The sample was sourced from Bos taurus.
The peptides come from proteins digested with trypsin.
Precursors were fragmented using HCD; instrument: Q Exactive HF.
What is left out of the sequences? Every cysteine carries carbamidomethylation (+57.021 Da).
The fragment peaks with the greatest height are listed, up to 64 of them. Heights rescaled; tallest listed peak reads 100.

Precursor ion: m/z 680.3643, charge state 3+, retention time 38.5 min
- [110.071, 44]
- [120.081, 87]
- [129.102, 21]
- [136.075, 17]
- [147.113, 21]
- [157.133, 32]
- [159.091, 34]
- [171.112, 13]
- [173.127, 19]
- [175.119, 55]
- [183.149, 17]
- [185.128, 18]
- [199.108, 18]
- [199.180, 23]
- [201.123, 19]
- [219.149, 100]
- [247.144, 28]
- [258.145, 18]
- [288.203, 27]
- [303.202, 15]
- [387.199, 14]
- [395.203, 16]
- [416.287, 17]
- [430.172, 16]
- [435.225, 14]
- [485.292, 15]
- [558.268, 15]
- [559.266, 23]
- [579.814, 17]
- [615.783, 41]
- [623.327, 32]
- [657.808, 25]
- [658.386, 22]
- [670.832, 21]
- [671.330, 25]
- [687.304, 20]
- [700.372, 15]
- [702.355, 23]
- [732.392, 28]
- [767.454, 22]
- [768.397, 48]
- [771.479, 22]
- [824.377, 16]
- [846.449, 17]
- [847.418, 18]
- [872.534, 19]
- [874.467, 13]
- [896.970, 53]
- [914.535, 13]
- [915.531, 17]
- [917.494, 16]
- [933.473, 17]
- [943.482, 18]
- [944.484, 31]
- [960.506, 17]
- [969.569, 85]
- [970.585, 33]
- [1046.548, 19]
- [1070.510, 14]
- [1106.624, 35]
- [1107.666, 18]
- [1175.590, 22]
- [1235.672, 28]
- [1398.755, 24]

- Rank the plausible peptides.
  1. FVSAVHYEHPTIQIELR (99%)

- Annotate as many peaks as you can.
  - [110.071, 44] imm(H)
- [120.081, 87] imm(F)
- [129.102, 21] n/a
- [136.075, 17] imm(Y)
- [147.113, 21] n/a
- [157.133, 32] n/a
- [159.091, 34] n/a
- [171.112, 13] internal AV
- [173.127, 19] n/a
- [175.119, 55] y1
- [183.149, 17] n/a
- [185.128, 18] n/a
- [199.108, 18] internal PT
- [199.180, 23] n/a
- [201.123, 19] n/a
- [219.149, 100] a2
- [247.144, 28] b2
- [258.145, 18] internal VSA
- [288.203, 27] y2
- [303.202, 15] n/a
- [387.199, 14] b4-H2O
- [395.203, 16] internal SAVH
- [416.287, 17] n/a
- [430.172, 16] internal HYE
- [435.225, 14] n/a
- [485.292, 15] y8 2+
- [558.268, 15] n/a
- [559.266, 23] n/a
- [579.814, 17] n/a
- [615.783, 41] n/a
- [623.327, 32] b6-H2O
- [657.808, 25] n/a
- [658.386, 22] y5
- [670.832, 21] n/a
- [671.330, 25] n/a
- [687.304, 20] n/a
- [700.372, 15] n/a
- [702.355, 23] n/a
- [732.392, 28] n/a
- [767.454, 22] n/a
- [768.397, 48] y12 2+
- [771.479, 22] y6
- [824.377, 16] n/a
- [846.449, 17] n/a
- [847.418, 18] n/a
- [872.534, 19] y7
- [874.467, 13] n/a
- [896.970, 53] y15 2+
- [914.535, 13] n/a
- [915.531, 17] n/a
- [917.494, 16] n/a
- [933.473, 17] n/a
- [943.482, 18] n/a
- [944.484, 31] n/a
- [960.506, 17] n/a
- [969.569, 85] y8
- [970.585, 33] n/a
- [1046.548, 19] n/a
- [1070.510, 14] b9
- [1106.624, 35] y9
- [1107.666, 18] n/a
- [1175.590, 22] n/a
- [1235.672, 28] y10
- [1398.755, 24] y11

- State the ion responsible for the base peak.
  You are looking at a2 at m/z 219.149, which corresponds to the first 2 residues (FV), charge 1+, minus CO.

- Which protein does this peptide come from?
  Tumor-associated calcium signal transducer 2 (TACSTD2, F1MSN2), residues 186 to 202.

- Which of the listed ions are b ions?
  b2 and b9.

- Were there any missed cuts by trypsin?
  The peptide contains none.